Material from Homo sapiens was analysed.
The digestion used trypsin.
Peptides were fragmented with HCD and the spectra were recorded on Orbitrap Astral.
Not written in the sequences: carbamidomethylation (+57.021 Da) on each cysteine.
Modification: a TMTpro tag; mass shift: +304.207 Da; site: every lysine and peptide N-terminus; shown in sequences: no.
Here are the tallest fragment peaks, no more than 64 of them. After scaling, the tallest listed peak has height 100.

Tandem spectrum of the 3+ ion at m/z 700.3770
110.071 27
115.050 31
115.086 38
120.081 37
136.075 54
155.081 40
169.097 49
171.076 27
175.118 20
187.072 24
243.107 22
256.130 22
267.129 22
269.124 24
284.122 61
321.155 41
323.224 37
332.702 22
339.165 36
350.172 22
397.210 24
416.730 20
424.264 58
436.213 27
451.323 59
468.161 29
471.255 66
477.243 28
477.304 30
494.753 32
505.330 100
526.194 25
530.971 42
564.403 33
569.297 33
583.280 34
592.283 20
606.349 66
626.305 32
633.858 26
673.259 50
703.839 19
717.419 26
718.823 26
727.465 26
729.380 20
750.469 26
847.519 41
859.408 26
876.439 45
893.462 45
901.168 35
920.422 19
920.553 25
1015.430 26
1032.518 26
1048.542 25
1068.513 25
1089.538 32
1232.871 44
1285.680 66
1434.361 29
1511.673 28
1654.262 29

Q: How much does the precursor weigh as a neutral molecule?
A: (m/z − 1.00728) × 3 = 2098.109 Da.

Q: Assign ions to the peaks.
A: 451.323 is y1 +K, 564.403 is y2 +L, 750.469 is y4 +GE, 847.519 is y5 +P, 424.264 is y5²⁺, 505.330 is b2 +IS, 1032.518 is b7, 1089.538 is b8 +G, 284.122 is internal PGE, 397.210 is internal PGEL, 136.075 is Y immonium

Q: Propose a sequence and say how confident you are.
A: ISPDGEEGYPGELK
How sure: confident, 99%
Runners-up: none close

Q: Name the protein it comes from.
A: Galactose mutarotase (GALM, Q96C23), residues 132 to 145.

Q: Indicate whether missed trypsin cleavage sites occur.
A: Missed cleavages: none.

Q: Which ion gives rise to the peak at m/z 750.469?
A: m/z 750.469 is due to y4, that is, the last 4 residues (GELK), charge 1+.

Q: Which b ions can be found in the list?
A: b2, b7 and b8.